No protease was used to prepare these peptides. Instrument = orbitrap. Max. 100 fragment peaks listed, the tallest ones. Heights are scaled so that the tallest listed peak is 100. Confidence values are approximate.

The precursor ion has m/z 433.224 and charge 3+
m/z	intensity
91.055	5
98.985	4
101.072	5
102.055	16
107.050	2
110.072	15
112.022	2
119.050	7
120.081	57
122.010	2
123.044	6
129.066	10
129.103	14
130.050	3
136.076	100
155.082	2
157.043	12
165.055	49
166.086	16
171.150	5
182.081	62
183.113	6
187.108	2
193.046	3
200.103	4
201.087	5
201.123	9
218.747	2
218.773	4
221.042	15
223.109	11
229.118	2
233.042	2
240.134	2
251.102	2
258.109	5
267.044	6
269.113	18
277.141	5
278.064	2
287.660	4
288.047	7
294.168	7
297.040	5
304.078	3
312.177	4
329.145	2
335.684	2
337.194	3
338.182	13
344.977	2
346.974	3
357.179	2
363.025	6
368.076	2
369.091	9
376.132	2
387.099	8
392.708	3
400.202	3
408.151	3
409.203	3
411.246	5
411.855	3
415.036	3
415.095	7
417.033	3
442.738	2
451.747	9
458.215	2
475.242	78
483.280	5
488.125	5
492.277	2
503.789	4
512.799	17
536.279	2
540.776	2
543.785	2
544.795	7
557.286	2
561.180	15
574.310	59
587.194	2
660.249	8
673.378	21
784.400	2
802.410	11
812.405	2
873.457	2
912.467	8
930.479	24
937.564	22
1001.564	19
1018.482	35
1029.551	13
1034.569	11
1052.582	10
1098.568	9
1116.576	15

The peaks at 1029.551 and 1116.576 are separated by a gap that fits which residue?
A difference of 87.025 is observed; it matches serine (S), residue mass 87.032.

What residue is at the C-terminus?
Y, that is, tyrosine.

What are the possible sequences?
EVRERM[Oxidation]LVSY
Assignment confidence: 99%

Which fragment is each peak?
102.055 a1 | 136.076 immonium Y | 182.081 y1 | 201.123 a2 | 229.118 b2 | 251.102 y2-H2O | 269.113 y2 | 335.684 b5^2 | 392.708 y6^2 | 400.202 b6-H2O^2 | 409.203 b6^2 | 784.400 y6 | 912.467 b7-H2O | 930.479 b7 | 1029.551 b8 | 1052.582 b9-CH4SO | 1098.568 b9-H2O | 1116.576 b9

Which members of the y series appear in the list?
y1, y2 and y6.

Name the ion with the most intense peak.
m/z 136.076 corresponds to immonium Y, i.e. the immonium ion of tyrosine.

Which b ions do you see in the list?
b2, b5, b6, b7, b8 and b9.